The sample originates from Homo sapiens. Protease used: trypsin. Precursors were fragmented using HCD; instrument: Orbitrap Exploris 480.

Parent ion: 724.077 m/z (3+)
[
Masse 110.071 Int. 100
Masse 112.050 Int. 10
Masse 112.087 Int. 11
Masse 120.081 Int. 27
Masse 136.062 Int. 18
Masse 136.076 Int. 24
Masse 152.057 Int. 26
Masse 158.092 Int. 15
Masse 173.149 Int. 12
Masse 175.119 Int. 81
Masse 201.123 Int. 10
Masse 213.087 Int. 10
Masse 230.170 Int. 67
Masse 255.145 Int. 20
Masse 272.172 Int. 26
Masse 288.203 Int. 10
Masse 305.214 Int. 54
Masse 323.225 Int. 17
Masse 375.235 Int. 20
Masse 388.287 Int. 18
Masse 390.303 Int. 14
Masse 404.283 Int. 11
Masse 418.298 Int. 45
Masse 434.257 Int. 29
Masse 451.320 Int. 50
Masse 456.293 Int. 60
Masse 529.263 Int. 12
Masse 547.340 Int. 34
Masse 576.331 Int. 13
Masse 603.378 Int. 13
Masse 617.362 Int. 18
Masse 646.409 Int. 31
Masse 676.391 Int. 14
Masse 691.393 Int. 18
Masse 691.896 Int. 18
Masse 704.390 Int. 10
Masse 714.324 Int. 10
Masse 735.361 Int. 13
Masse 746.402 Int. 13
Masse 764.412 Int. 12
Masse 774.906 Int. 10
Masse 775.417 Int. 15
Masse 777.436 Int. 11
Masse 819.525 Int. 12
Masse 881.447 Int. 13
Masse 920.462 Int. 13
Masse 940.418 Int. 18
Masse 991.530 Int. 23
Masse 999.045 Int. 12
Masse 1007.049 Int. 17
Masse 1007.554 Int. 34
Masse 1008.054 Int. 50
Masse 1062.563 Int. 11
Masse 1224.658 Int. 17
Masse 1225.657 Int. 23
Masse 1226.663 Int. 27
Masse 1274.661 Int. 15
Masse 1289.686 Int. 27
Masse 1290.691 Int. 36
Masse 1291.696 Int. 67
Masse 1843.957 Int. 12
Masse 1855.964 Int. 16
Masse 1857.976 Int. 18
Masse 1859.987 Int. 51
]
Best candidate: (tmtpro)-ETQTVK(tmtpro)EELESLR, 0.90
Modified residues: a TMTpro tag on the N-terminus and a TMTpro tag on K6
Backbone bonds with an ion: 7 of 12
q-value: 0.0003
Source protein: GRIP and coiled-coil domain-containing protein 2 (GCC2, Q8IWJ2)
Residues: 987-999
Peak identities: 112.087 -> Imm-R-NH3 | 158.092 -> y1-NH3 | 175.119 -> y1 | 288.203 -> y2 | 305.214 -> cleaved tag | 375.235 -> y3 | 434.257 -> b1 | 617.362 -> y5 | 746.402 -> y6 | 764.412 -> b4 | 777.436 -> b8^2